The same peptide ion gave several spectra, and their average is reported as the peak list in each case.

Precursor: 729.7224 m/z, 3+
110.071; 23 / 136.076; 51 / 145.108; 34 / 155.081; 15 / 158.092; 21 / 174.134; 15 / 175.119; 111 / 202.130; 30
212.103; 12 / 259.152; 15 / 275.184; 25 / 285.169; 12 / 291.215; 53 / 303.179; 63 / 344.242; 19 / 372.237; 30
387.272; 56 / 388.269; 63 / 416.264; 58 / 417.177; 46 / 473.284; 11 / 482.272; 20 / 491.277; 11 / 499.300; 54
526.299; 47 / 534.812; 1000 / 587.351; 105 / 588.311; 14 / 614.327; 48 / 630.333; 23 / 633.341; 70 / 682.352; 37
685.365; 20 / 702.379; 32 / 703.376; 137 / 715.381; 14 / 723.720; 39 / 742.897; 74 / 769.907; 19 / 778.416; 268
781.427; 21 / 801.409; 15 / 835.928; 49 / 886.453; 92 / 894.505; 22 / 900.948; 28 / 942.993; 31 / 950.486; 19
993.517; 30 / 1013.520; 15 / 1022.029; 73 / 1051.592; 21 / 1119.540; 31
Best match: [+144.1021]-GTITDAPGFDPLRDAEVLR (very high)
Chemical formula: C93[13C]3H155N26[15N]O31; Theoretical neutral mass: 2186.1453 Da; Matched intensity: 85%; Bonds covered: 12 of 18
Interpreted peaks: tag ion at 145.11; internal-PG at 155.08; y1-NH3 at 158.09; a1 at 174.13; y1 at 175.12; b1 at 202.13; a2 at 275.18; b2-H2O at 285.17; b2 at 303.18; y3 at 387.27; a3 at 388.27; b3 at 416.26; internal-PGFD at 417.18; internal-DPLR at 482.27; b4-H2O at 499.30; y9-NH3++ at 526.30; y9++ at 534.81; y5 at 587.35; b5-H2O at 614.33; internal-PLRDAE at 682.35; b6-H2O at 685.37; y6 at 702.38; b6 at 703.38; precursor-H2O+++ at 723.72; y13++ at 742.90; y14-NH3++ at 769.91; y14++ at 778.42; y15++ at 835.93; y16++ at 886.45; b16++ at 900.95; y17++ at 942.99; b17++ at 950.49; y18++ at 993.52; y9-NH3 at 1051.59; b10 at 1119.54

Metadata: This sample is of Plasmodium falciparum origin. The fragmentation method was HCD.